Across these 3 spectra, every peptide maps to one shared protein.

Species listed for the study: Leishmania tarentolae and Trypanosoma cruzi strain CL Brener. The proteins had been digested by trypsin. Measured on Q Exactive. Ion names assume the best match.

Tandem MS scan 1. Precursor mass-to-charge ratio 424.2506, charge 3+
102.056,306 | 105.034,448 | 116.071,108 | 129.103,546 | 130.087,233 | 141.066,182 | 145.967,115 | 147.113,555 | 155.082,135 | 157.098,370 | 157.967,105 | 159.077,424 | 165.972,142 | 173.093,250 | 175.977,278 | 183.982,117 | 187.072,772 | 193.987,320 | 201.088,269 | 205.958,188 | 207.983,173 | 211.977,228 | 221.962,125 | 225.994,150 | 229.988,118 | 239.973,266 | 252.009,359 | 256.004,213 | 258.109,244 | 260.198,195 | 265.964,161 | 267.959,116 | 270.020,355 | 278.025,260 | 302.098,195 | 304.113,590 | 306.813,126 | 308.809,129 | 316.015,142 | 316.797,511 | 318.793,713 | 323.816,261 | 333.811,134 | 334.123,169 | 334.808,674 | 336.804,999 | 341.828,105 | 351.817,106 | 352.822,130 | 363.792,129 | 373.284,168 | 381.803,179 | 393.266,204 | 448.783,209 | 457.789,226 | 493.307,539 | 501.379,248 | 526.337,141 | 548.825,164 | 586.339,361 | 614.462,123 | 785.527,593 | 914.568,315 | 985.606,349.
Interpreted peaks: {"y1 +K": 147.113, "y2 +L": 260.198, "y3 +L": 373.284, "y4 +K": 501.379, "y5 +I": 614.462, "y7 +GN": 785.527, "y7^2+": 393.266, "y8 +E": 914.568, "y8^2+": 457.789, "y9 +A": 985.606, "y9^2+": 493.307, "y11^2+ +GE": 586.339, "b2 +VG": 157.098, "y1-17": 130.087, "y8-18^2+": 448.783, "y10-18^2+": 548.825, "a2": 129.103, "int. GEA": 258.109, "imm E": 102.056}
Likeliest peptide: VGEAEGNIKLLK (99%)

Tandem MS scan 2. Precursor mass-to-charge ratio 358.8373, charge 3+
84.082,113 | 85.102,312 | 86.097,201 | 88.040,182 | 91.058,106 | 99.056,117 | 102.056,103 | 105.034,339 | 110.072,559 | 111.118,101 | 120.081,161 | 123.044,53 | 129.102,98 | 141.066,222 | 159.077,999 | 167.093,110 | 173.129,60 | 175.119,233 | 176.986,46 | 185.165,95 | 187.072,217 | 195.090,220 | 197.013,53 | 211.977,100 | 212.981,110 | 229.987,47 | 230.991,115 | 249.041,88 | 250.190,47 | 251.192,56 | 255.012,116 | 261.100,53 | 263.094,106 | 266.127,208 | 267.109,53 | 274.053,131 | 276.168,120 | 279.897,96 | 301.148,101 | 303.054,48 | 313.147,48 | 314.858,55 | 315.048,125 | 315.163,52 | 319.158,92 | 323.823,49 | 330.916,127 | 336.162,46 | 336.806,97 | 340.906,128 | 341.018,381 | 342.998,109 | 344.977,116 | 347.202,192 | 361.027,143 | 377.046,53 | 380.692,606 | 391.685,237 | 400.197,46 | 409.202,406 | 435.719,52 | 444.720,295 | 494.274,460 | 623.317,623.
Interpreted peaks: {"y1 +R": 175.119, "y2 +T": 276.168, "y3 +A": 347.202, "y4 +F": 494.274, "y5 +E": 623.317, "y6^2+ +H": 380.692, "y7^2+ +G": 409.202, "y8^2+ +A": 444.720, "b2 +DA": 187.072, "y7-18^2+": 400.197, "y8-18^2+": 435.719, "a1": 88.040, "a2": 159.077, "int. GH-28": 167.093, "int. GH": 195.090, "int. AGH": 266.127, "int. HE": 267.109, "imm E": 102.056, "imm H": 110.072, "imm F": 120.081}
Likeliest peptide: DAAGHEFATR (99%)

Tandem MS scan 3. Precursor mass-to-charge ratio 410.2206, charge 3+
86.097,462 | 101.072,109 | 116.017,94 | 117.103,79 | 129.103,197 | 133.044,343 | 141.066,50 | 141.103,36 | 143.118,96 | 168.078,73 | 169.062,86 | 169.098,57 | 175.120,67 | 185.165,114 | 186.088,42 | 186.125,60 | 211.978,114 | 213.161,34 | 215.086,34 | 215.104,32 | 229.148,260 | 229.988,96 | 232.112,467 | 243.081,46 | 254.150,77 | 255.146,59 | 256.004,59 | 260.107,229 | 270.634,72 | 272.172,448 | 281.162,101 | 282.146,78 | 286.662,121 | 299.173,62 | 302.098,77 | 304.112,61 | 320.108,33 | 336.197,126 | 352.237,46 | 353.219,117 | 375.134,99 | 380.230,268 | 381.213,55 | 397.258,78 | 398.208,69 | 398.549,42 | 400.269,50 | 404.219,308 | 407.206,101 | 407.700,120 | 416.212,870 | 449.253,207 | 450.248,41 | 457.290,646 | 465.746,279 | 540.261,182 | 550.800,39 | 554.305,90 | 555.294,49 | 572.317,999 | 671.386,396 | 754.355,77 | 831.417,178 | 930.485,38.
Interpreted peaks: {"y1 +R": 175.120, "y2 +P": 272.172, "y3 +K": 400.269, "y4 +G": 457.290, "y4^2+": 229.148, "y5 +D": 572.317, "y5^2+": 286.662, "y6 +V": 671.386, "y6^2+": 336.197, "y7 +C(cam)": 831.417, "y7^2+": 416.212, "y8 +V": 930.485, "y8^2+": 465.746, "y10^2+ +GL": 550.800, "b2 +QG": 186.088, "b3 +L": 299.173, "y2-17": 255.146, "y5-18": 554.305, "y5-17": 555.294, "y7-18^2+": 407.206, "y7-17^2+": 407.700, "b2-18": 168.078, "b2-17": 169.062, "b3-18": 281.162, "b3-17": 282.146, "b4-18": 380.230, "b4-17": 381.213, "b5-18": 540.261, "b7-18": 754.355, "a1": 101.072, "precursor-18^3+": 404.219, "int. LV-28": 185.165, "int. GK": 186.125, "int. LV": 213.161, "int. VD": 215.104, "int. VC(cam)-28": 232.112, "int. VC(cam)": 260.107, "int. C(cam)VD": 375.134, "int. DGKP": 398.208, "imm L/I": 86.097, "imm C(cam)": 133.044}
Likeliest peptide: QGLVC(cam)VDGKPR (99%)

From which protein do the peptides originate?
40S ribosomal protein S4 (Tc00.1047053509683.117, Q4D5P4, Trypanosoma cruzi).

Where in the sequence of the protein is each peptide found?
QGLVCVDGKPR (64-74), VGEAEGNIKLLK (111-122), DAAGHEFATR (209-218).

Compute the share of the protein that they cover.
Covered: 33 of 273 residues = 12%.